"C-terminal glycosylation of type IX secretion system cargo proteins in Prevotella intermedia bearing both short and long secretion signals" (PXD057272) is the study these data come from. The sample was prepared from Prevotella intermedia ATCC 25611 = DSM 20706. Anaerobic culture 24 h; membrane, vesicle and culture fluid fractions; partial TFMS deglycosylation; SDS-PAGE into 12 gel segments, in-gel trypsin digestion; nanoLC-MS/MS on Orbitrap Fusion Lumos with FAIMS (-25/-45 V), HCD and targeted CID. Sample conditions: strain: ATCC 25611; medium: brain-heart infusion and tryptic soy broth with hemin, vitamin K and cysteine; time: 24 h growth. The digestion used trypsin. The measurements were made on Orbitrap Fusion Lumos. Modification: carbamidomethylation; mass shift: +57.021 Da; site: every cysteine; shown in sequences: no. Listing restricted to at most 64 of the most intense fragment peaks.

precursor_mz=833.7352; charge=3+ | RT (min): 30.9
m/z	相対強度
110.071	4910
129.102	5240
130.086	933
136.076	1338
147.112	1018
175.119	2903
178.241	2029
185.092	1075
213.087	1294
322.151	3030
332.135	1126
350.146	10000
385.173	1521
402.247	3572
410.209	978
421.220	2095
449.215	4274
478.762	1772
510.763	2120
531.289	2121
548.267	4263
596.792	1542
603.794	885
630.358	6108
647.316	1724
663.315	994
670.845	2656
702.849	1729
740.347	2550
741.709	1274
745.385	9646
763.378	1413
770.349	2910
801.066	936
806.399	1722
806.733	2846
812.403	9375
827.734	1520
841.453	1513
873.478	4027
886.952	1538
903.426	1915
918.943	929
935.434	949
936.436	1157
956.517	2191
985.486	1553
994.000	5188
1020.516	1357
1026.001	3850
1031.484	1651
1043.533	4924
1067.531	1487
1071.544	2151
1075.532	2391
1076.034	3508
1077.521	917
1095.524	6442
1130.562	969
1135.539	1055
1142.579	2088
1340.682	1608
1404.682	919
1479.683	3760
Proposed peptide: (+26.02)-EGHVVDRFEPTADM(+15.99)KDVEAGVR [probable, 90%]
Modifications: an acetaldehyde adduct on the N-terminus and oxidation on M14 | Theoretical neutral mass: 2498.1860 Da | Mass error: -0.9 ppm | Intensity explained: 82% | Cleavages seen: 16 of 21 | From protein: Glutathione peroxidase (CTM46_01570, A0A2D3LI54) | Location: 177-198 | Protein's organism: Prevotella intermedia | Neutral mass: 2498.184 Da | Order taken from the database: E1-G2, V5-D6, F8-E9, A19-V21
Fragment annotation: 350.146 [b3], 745.385 [y7], 812.403 [p-CH4SO+++], 1095.524 [b9], 630.358 [y6], 994.000 [y18-CH4SO++], 1043.533 [y19-CH4SO++], 110.071 [immonium H], 449.215 [b4], 548.267 [b9++], 873.478 [y8], 1026.001 [y18++], 1479.683 [b13], 402.247 [y4], 1076.034 [y19++ 13C], 322.151 [a3], 175.119 [y1], 670.845 [y13-CH4SO++], 740.347 [b13++], 1075.532 [y19++], 956.517 [y9-CH4SO], 1071.544 [y10-CH4SO], 531.289 [y5], 510.763 [y9++], 421.220 [a4], 1142.579 [y11-CH4SO], 478.762 [y9-CH4SO++], 702.849 [y13++], 647.316 [b11++], 1340.682 [y13-CH4SO], 596.792 [b10++], 886.952 [y16-CH4SO++], 385.173 [internal PTAD], 827.734 [p-H2O+++], 1067.531 [a9], 1020.516 [y9], 213.087 [b2], 332.135 [b3-H2O], 185.092 [a2], 1135.539 [y10], 663.315 [b6], 410.209 [b7++], 935.434 [b16++], 918.943 [y16++], 1404.682 [y13], 1077.521 [b9-H2O], 603.794 [y11++]